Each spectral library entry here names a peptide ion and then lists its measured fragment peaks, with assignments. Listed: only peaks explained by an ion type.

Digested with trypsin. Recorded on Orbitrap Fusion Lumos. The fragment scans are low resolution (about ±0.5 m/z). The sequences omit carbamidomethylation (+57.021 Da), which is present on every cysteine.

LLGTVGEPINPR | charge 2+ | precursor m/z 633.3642
199.19 13 a2
227.23 10 b2
254.19 3 y2-H2O
272.18 7 y2
284.25 4 b3
367.24 7 b4-H2O
385.30 6 b4
386.27 2 y3
456.33 3 a5
466.31 6 b5-H2O
484.41 2 b5
596.42 48 y5
624.44 6 parent-H2O++
652.47 3 b7-H2O
725.43 13 y6
764.57 3 y7-H2O
782.47 100 y7
881.51 44 y8
982.61 11 y9
1021.64 10 y10-H2O
1039.62 94 y10
1152.66 4 y11
Assignment confidence: 99%

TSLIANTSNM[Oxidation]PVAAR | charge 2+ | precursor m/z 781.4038
284.20 31 b3-H2O
302.19 22 b3
317.28 9 y3
387.32 10 a4
415.31 11 b4
513.37 22 y5
529.83 11 y10-H2O++
774.43 13 y7
861.48 26 y8
962.53 30 y9
1059.55 13 y10-NH3
1076.58 53 y10
1130.64 23 y11-NH3
1147.64 100 y11
1243.69 8 y12-NH3
1260.72 15 y12
Assignment confidence: 99%

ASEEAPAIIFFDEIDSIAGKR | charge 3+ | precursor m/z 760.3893
399.27 7 b4-H2O
417.23 12 b4
598.14 13 y16+++
631.39 25 y6
699.55 19 y12++
746.51 18 y7
756.09 23 y13++
812.65 13 y14++
848.24 8 y15++
859.62 15 y8
896.73 100 y16++
932.24 27 y17++
988.66 18 y9
996.80 14 y18++
1103.61 46 y10
1250.70 58 y11
1397.76 92 y12
1510.87 56 y13
Assignment confidence: 99%

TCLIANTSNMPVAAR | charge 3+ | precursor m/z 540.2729
175.14 4 y1
257.30 13 y5++
262.12 8 b2
317.25 6 y3
375.19 11 b3
378.84 6 b7-H2O++
387.66 5 b7++
416.30 9 y4
488.29 11 b4
496.31 5 y5-NH3
513.34 100 y5
559.32 8 b5
644.40 17 y6
673.35 6 b6
758.45 38 y7
774.40 6 b7
828.40 6 y8-NH3
843.45 4 b8-H2O
845.45 15 y8
946.62 4 y9
957.48 8 b9-H2O
975.58 5 b9
Assignment confidence: 99%